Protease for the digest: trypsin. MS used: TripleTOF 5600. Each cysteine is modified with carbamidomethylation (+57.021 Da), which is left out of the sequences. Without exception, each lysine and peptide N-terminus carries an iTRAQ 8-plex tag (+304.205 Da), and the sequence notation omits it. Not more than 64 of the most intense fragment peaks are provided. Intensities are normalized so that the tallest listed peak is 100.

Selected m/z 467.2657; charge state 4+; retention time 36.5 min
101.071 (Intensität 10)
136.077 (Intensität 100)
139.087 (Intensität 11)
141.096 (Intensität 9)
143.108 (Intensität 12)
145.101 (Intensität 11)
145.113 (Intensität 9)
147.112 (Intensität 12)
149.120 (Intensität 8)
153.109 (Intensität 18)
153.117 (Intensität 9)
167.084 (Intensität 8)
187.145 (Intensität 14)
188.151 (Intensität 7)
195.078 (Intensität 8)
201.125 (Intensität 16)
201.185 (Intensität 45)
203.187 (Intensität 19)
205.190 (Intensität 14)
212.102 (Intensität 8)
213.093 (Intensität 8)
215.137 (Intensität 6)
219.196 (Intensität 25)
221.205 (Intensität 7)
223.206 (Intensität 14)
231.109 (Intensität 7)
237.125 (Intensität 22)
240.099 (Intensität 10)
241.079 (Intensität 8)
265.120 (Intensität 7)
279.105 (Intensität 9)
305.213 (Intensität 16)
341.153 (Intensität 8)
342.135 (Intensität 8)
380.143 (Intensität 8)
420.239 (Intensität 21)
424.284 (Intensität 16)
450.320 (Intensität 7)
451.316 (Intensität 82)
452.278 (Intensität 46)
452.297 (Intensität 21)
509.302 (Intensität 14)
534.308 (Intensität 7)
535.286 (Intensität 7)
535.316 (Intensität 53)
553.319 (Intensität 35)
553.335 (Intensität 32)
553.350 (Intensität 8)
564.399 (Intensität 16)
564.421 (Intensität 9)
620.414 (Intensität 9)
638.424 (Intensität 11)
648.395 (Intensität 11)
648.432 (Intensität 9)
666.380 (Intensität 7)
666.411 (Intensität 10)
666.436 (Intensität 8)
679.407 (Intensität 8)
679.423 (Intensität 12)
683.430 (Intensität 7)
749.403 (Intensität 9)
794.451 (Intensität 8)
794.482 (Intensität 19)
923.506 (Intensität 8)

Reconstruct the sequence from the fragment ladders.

The neutral mass of the precursor (m/z 467.2657, 4+) is 1865.034 Da.

y ions read from the C-terminal end; the starting point is water plus a proton (19.018):
y1 451.316: +432.298 = K(+304.21)
y2 564.399: +113.083 = L/I
y3 679.423: +115.024 = D
From the last y ion to the intact peptide (MH+): 1186.62 = unidentified residues

Reading the b ions from the N-terminus, with a proton (1.007) as the start:
b1 452.278: +451.271 = F with the terminal +304.21
b2 553.335: +101.057 = T
b3 666.411: +113.076 = L/I
b4 794.482: +128.071 = Q
b5 923.506: +129.024 = E

Given the precursor mass, the b ion at 923.506 and the y ion at 679.423 break bonds that are 264.12 apart: perhaps T + Y (order unknown)

These steps get as far as FTLQE<gap 264.12>DLK, leaving the gaps open. Leu and Ile weigh the same, so both are written L.

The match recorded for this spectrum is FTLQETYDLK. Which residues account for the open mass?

264.12 = TY (calculated 264.111)
Total: 1865.040 Da calculated, 1865.034 Da from the precursor.

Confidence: almost certain, 99%
Explained peaks:
mz,ion
451.32,y1
564.40,y2
679.42,y3
452.28,b1
553.34,b2
666.41,b3
794.48,b4
923.51,b5
535.32,b2-H2O
648.40,b3-H2O
424.28,a1
638.42,a3
187.15,internal-TL-CO
215.14,internal-TL
380.14,internal-TYD
101.07,Imm-Q
136.08,Imm-Y
305.21,tag ion